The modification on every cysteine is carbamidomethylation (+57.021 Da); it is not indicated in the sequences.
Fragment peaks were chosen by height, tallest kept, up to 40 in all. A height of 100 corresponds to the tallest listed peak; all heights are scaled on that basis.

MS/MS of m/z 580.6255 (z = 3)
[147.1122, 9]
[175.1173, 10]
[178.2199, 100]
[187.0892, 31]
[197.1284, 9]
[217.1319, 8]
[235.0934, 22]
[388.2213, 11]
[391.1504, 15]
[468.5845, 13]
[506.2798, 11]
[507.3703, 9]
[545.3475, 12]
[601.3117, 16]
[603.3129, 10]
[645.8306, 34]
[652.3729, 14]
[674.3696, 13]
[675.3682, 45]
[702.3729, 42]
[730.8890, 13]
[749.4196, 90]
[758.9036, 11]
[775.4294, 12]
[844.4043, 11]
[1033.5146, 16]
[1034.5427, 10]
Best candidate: MMQPFNK[+114.0429]PSGTFIK
Assignment confidence: 90%
Modified residues: a diglycine remnant of ubiquitin on K7 | Molecular formula: C78H122N20O21S2 | Theoretical neutral mass: 1738.8535 Da | Share of listed intensity explained: 39% | Cleavages seen: 4 of 13 | Protein match: DBIRD complex subunit ZNF326 (ZNF326, Q5BKZ1) | Protein positions: 241-254 | Protein's organism: Homo sapiens | Order taken from the database: M1-Q3, P4-K7, S9-I13
Fragment annotation:
[147.1122, 9] y1
[175.1173, 10] ?
[178.2199, 100] ?
[187.0892, 31] ?
[197.1284, 9] ?
[217.1319, 8] ?
[235.0934, 22] a2
[388.2213, 11] ?
[391.1504, 15] b3
[468.5845, 13] ?
[506.2798, 11] ?
[507.3703, 9] ?
[545.3475, 12] ?
[601.3117, 16] internal-PFNK[+114.0429]
[603.3129, 10] internal-PSGTFI
[645.8306, 34] ?
[652.3729, 14] y6
[674.3696, 13] ?
[675.3682, 45] y11^2
[702.3729, 42] ?
[730.8890, 13] y12-NH3^2
[749.4196, 90] y7
[758.9036, 11] ?
[775.4294, 12] ?
[844.4043, 11] ?
[1033.5146, 16] ?
[1034.5427, 10] ?

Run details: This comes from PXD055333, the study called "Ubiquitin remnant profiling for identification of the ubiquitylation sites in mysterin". In terms of species, the sample is from Homo sapiens. Conditions of this sample: strain: HEK293T; material: cells; genotype: mysterin wild type overexpression; extract: K-ε-GG ubiquitin remnant peptide enrichment. Digestion of the proteins employed trypsin. Precursors were fragmented using HCD; instrument: Orbitrap Fusion Lumos.